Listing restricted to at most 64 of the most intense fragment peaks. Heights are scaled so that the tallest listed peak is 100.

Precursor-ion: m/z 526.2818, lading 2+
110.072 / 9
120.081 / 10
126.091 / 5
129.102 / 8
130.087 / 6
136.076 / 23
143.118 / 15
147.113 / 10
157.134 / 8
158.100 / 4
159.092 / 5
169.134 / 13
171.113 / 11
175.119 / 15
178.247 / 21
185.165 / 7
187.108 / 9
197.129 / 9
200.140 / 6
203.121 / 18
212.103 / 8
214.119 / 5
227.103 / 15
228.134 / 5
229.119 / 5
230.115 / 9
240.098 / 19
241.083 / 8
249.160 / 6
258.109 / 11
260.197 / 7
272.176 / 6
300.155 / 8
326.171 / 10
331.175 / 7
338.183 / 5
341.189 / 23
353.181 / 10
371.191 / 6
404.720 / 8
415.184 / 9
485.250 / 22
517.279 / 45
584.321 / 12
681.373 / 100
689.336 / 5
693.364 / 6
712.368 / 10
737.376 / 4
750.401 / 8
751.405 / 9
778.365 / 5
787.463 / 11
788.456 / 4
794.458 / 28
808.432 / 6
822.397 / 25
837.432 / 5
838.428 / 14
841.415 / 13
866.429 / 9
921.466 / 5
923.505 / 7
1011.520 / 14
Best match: QELPVFYR [0.99]
Modifications: none
Monoisotopic mass: 1050.5498 Da
Precursor mass error: -0.7 ppm
Backbone bonds with an ion: 7 of 7
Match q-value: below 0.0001
Fragment ions:
m/z 120.081: F immonium
m/z 136.076: Y immonium
m/z 169.134: internal PV-CO
m/z 175.119: y1
m/z 197.129: internal PV
m/z 230.115: a2
m/z 240.098: b2-H2O
m/z 241.083: b2-NH3
m/z 258.109: b2
m/z 338.183: y2
m/z 341.189: y5++
m/z 353.181: b3-H2O
m/z 371.191: b3
m/z 485.250: y3
m/z 517.279: precursor-H2O++
m/z 584.321: y4
m/z 681.373: y5
m/z 794.458: y6
m/z 923.505: y7

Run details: The sample material stems from Moorella thermoacetica ATCC 39073. Experimental condition: strain: ATCC 39073. Digestion: trypsin. Instrument: Orbitrap Fusion Lumos (fragmentation by HCD).